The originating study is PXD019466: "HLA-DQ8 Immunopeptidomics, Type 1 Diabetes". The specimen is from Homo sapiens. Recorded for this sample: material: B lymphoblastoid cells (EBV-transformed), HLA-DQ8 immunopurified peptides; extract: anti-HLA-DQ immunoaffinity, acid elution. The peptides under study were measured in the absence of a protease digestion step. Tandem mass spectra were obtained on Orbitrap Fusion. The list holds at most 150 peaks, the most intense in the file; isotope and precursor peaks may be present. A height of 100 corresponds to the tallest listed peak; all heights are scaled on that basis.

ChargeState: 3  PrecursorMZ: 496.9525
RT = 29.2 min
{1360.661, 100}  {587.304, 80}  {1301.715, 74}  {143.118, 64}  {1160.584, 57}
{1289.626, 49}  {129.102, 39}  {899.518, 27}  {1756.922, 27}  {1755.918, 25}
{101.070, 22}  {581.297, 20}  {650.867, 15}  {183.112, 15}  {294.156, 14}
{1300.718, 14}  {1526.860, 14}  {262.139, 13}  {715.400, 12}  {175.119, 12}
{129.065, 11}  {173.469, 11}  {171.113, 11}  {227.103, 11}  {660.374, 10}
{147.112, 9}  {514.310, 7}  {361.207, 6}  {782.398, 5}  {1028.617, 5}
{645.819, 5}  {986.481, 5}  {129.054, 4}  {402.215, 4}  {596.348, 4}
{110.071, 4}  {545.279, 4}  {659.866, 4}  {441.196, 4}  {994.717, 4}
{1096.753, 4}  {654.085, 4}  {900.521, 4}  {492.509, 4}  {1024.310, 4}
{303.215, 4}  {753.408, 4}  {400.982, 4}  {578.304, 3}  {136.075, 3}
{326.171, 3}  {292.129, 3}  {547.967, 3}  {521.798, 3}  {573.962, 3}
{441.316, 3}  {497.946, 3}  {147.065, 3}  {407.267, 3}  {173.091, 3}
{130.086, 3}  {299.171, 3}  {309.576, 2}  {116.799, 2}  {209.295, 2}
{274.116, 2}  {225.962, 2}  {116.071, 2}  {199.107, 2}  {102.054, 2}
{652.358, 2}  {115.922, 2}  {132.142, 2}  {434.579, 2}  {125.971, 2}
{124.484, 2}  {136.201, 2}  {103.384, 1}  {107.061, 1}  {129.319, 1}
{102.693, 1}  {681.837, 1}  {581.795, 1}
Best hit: GIQYKALKPEVDK, 99%
Modifications: none
Monoisotopic mass: 1487.8348 Da
Mass error: +0.6 ppm
Explained intensity: 47%
Backbone bonds with an ion: 9 of 12
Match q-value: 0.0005
Protein: Catenin alpha-1 (CTNNA1, P35221)
Residues: 174-186
Organism: Homo sapiens
What each peak is:
- imm Q, 101.07
- imm E, 102.05
- y1-18, 129.10
- y1-17, 130.09
- imm Y, 136.08
- a2, 143.12
- y1, 147.11
- b2, 171.11
- y2, 262.14
- y5^2+, 294.16
- b3, 299.17
- internal PEV, 326.17
- y3, 361.21
- internal PEVD, 441.20
- internal KALK, 441.32
- y9^2+, 514.31
- y5, 587.30
- y11-18^2+, 650.87
- y11^2+, 659.87
- y6, 715.40
- y8, 899.52
- y8 iso1, 900.52
- y11-18, 1300.72
- y11-17, 1301.72